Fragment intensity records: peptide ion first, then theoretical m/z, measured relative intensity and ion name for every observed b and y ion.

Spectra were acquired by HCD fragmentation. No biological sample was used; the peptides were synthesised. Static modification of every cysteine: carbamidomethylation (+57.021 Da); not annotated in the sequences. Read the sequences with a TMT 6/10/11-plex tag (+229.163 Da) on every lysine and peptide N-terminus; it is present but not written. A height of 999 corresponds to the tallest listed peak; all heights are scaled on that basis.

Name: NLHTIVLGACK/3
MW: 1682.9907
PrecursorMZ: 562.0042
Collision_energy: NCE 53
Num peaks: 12
268.657 10 y2(2+)
297.682 360 b3(2+)
344.213 909 b1
348.206 260 b4(2+)
376.276 150 y1
457.297 999 b2
536.306 70 y2
594.356 110 b3
607.344 30 y3
664.365 70 y4
695.404 20 b4
777.449 20 y5

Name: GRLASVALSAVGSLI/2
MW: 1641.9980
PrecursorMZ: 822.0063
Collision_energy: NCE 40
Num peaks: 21
132.102 20 y1
245.186 100 y2
442.779 280 b7(2+)
499.321 410 b8(2+)
542.837 999 b9(2+)
556.377 10 b3
578.356 769 b10(2+)
627.414 20 b4
627.890 250 b11(2+)
656.401 330 b12(2+)
699.917 100 b13(2+)
714.446 20 b5
756.459 10 b14(2+)
813.514 50 b6
884.552 140 b7
997.636 70 b8
1084.668 90 b9
1155.705 140 b10
1254.773 30 b11
1311.795 20 b12
1398.827 10 b13

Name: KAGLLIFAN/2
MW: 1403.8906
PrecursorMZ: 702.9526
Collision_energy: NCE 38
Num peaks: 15
133.061 80 y1
204.098 60 y2
351.166 20 y3
414.789 400 b4(2+)
471.331 999 b5(2+)
527.873 669 b6(2+)
587.428 90 b1
601.407 240 b7(2+)
636.926 50 b8(2+)
658.465 20 b2
715.487 20 b3
828.571 100 b4
941.655 160 b5
1054.739 60 b6
1201.807 10 b7

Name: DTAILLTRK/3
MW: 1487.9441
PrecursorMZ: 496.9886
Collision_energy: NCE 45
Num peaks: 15
266.692 30 y2(2+)
345.197 290 b1
376.276 549 y1
446.245 320 b2
486.842 20 y6(2+)
517.282 999 b3
522.361 40 y7(2+)
557.345 50 b8(2+)
572.884 160 y8(2+)
630.366 769 b4
633.424 30 y3
743.450 310 b5
746.509 30 y4
856.534 50 b6
859.593 70 y5